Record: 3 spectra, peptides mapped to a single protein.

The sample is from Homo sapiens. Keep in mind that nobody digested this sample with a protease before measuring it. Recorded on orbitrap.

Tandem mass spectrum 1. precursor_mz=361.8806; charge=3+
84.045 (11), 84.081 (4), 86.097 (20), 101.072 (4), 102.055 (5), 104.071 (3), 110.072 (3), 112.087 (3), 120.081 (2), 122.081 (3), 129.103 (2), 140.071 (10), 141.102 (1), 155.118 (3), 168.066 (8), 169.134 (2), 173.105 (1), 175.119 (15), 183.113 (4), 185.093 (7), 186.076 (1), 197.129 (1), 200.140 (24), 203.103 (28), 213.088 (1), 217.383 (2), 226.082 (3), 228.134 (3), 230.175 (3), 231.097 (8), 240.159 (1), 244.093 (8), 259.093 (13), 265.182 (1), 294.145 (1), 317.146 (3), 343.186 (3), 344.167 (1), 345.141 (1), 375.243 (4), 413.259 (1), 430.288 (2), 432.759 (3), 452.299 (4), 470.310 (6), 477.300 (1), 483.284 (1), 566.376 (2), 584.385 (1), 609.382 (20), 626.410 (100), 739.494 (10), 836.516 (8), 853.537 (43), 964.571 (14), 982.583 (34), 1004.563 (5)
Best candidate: TENIPVVRR 0.99
Peak annotations:
84.045 11 Imm-E-H2O
84.081 4 none
86.097 20 Imm-L/I
101.072 4 none
102.055 5 Imm-E
104.071 3 none
110.072 3 none
112.087 3 Imm-R-NH3
120.081 2 none
122.081 3 none
129.103 2 none
140.071 10 none
141.102 1 none
155.118 3 none
168.066 8 none
169.134 2 int. PV-CO
173.105 1 none
175.119 15 y1+
183.113 4 none
185.093 7 none
186.076 1 none
197.129 1 int. PV
200.140 24 int. NI-CO
203.103 28 a2+
213.088 1 b2-H2O+
217.383 2 none
226.082 3 int. EN-H2O
228.134 3 int. NI
230.175 3 none
231.097 8 b2+
240.159 1 none
244.093 8 int. EN
259.093 13 none
265.182 1 y4++
294.145 1 none
317.146 3 a3+
343.186 3 none
344.167 1 none
345.141 1 b3+
375.243 4 none
413.259 1 y3-NH3+
430.288 2 y3+
432.759 3 none
452.299 4 int. PVVR
470.310 6 none
477.300 1 none
483.284 1 y8-NH3++
566.376 2 none
584.385 1 none
609.382 20 y5-NH3+
626.410 100 y5+
739.494 10 y6+
836.516 8 y7-NH3+
853.537 43 y7+
964.571 14 y8-H2O+
982.583 34 y8+
1004.563 5 none

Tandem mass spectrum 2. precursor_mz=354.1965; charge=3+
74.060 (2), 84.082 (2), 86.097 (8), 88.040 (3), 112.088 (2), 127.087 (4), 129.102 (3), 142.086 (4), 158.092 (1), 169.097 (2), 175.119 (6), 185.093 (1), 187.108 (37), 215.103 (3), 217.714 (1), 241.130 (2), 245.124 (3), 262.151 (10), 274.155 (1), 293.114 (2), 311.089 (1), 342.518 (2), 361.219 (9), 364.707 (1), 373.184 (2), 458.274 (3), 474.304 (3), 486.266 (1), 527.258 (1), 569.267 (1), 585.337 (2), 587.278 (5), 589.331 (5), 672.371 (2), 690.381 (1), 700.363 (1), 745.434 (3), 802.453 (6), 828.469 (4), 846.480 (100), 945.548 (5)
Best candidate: DVTRDIVSR 0.99
Peak annotations:
74.060 2 Imm-T
84.082 2 none
86.097 8 Imm-L/I
88.040 3 a1+
112.088 2 Imm-R-NH3
127.087 4 none
129.102 3 none
142.086 4 none
158.092 1 y1-NH3+
169.097 2 none
175.119 6 y1+
185.093 1 none
187.108 37 a2+
215.103 3 b2+
217.714 1 none
241.130 2 none
245.124 3 y2-NH3+
262.151 10 y2+
274.155 1 none
293.114 2 none
311.089 1 none
342.518 2 none
361.219 9 y3+
364.707 1 y6-NH3++
373.184 2 int. TRD
458.274 3 none
474.304 3 y4+
486.266 1 int. TRDI
527.258 1 none
569.267 1 b5-H2O+
585.337 2 none
587.278 5 b5+
589.331 5 y5+
672.371 2 a6+
690.381 1 none
700.363 1 b6+
745.434 3 y6+
802.453 6 none
828.469 4 y7-H2O+
846.480 100 y7+
945.548 5 y8+

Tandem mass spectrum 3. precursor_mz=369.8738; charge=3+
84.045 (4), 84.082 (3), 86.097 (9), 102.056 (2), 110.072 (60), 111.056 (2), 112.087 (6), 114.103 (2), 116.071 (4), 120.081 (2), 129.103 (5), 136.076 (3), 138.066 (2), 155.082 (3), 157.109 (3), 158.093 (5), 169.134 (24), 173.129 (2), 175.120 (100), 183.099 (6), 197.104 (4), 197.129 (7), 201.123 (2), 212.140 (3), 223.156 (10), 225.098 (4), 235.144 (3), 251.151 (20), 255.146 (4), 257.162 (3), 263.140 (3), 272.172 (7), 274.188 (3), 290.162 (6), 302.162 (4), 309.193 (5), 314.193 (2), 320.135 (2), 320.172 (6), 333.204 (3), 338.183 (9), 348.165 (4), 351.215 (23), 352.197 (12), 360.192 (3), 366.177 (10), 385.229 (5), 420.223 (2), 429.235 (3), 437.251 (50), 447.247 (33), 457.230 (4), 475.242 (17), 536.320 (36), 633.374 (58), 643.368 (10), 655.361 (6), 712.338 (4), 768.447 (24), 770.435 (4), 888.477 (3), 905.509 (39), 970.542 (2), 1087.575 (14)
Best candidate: HLSHPVYVR 0.99
Peak annotations:
84.045 4 none
84.082 3 none
86.097 9 Imm-L/I
102.056 2 none
110.072 60 Imm-H
111.056 2 none
112.087 6 Imm-R-NH3
114.103 2 none
116.071 4 none
120.081 2 none
129.103 5 none
136.076 3 Imm-Y
138.066 2 none
155.082 3 none
157.109 3 y1-H2O+
158.093 5 y1-NH3+
169.134 24 int. PV-CO
173.129 2 int. LS-CO
175.120 100 y1+
183.099 6 none
197.104 4 int. SH-CO
197.129 7 int. PV
201.123 2 int. LS
212.140 3 none
223.156 10 a2+
225.098 4 int. SH
235.144 3 int. VY-CO
251.151 20 b2+
255.146 4 none
257.162 3 y2-NH3+
263.140 3 int. VY
272.172 7 none
274.188 3 y2+
290.162 6 none
302.162 4 none
309.193 5 none
314.193 2 none
320.135 2 none
320.172 6 b3-H2O+
333.204 3 none
338.183 9 b3+
348.165 4 none
351.215 23 none
352.197 12 none
360.192 3 int. PVY
366.177 10 none
385.229 5 none
420.223 2 y3-NH3+
429.235 3 y7++
437.251 50 y3+
447.247 33 a4+
457.230 4 b4-H2O+
475.242 17 b4+
536.320 36 y4+
633.374 58 y5+
643.368 10 none
655.361 6 none
712.338 4 none
768.447 24 none
770.435 4 y6+
888.477 3 none
905.509 39 none
970.542 2 y8+
1087.575 14 none

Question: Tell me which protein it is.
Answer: Parafibromin (CDC73, Q6P1J9).

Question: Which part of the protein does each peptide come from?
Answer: HLSHPVYVR (68-76), TENIPVVRR (80-88), DVTRDIVSR (219-227).

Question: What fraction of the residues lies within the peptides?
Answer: Residue count: 27 covered of 531 total (5%).